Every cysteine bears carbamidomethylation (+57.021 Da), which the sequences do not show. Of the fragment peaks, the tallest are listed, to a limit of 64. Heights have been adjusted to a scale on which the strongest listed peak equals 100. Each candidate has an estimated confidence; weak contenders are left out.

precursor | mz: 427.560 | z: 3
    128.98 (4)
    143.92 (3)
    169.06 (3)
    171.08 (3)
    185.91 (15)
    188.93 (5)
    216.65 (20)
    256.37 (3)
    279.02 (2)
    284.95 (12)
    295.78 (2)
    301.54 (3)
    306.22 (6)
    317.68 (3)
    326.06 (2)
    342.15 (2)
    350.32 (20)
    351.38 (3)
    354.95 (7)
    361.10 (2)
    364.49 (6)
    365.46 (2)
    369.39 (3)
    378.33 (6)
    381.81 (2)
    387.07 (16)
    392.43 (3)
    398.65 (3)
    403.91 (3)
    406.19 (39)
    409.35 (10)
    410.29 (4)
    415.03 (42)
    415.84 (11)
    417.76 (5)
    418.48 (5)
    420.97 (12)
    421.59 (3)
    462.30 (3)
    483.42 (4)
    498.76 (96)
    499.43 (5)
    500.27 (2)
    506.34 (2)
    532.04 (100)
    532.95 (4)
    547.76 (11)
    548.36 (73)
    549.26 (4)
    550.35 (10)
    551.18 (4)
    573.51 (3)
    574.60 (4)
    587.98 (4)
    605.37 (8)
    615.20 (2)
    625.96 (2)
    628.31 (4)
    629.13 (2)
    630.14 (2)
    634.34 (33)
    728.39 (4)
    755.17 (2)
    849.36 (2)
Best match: ANVFSKPDFQK
How sure: 99%
Mods: none | Elemental formula: C59H89N15O17 | Matched intensity: 48% | Bonds covered: 5 of 10 | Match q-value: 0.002 | Source protein: Thioredoxin domain (Amuc_0147, B2ULU7) | Protein's organism: Akkermansia muciniphila | Neutral mass: 1279.658 Da | Order not fixed by the main ion series: S5-K6, P7-K11
What each peak is: 185.91: b_2, 216.65: b_4 2+, 284.95: b_3, 317.68: y_5 2+, 415.03: b_4-NH3, 415.84: b_4-NH3 iso1, 420.97: b_8-H2O 2+, 498.76: y_8 2+, 548.36: y_9 2+, 605.37: y_10 2+, 634.34: y_5, 849.36: y_7

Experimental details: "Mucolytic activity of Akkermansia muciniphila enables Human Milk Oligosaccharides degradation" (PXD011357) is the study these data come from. The sample under study is from Akkermansia muciniphila ATCC BAA-835. Proteolysis was carried out with trypsin. For these measurements the instrument was LTQ Orbitrap and fragmentation was done by CID. Low-resolution MS/MS; allow 0.5 m/z on fragment masses.